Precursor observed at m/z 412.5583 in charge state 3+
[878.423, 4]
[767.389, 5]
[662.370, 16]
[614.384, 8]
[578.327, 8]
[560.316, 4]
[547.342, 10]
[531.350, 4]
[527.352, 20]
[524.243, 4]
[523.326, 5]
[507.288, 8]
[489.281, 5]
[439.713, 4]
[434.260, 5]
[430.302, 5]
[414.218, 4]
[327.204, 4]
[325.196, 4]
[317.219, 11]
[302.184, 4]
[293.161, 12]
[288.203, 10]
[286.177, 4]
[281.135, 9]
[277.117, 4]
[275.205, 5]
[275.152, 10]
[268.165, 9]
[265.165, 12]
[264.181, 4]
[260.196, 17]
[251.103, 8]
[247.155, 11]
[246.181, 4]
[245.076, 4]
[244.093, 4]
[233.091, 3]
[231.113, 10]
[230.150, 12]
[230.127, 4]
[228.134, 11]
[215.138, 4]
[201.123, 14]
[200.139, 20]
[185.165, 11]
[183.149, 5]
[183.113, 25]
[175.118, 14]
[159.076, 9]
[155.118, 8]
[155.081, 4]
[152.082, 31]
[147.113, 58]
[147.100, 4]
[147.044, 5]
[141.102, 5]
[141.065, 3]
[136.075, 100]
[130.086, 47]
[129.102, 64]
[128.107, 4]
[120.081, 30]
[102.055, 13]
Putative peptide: LNIQDEFTKK (98%)
Modified residues: none | Formula: C55H90N14O18 | Monoisotopic mass: 1234.6558 Da | Precursor mass error: -2.2 ppm | Share of listed intensity explained: 34% | Bonds covered: 5 of 9 | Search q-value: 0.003 | Source protein: Uncharacterized protein (PTTT1_LOCUS41998, A0A8J9SC95) | Residues: 18-27 | Precursor neutral mass: 1234.653 Da | Residues whose order the peaks leave open: L1-N2, I3-Q4, D5-E6, F7-T8
Annotation: 147.113 (y1 +K); 275.205 (y2 +K); 523.326 (y4 +FT); 767.389 (y6 +DE); 228.134 (b2 +LN); 129.102 (y1-H2O); 130.086 (y1-NH3); 878.423 (y7-NH3); 439.713 (y7-NH3^2); 200.139 (a2); 102.055 (Imm-E); 120.081 (Imm-F)

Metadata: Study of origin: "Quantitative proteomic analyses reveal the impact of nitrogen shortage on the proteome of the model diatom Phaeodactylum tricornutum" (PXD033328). Organism(s): Phaeodactylum tricornutum. Conditions of this sample: strain: Pt1 CCMP2561; material: cells; time: 7 days. Protein cleavage by trypsin. Fragmentation by HCD; spectra measured on Q Exactive HF.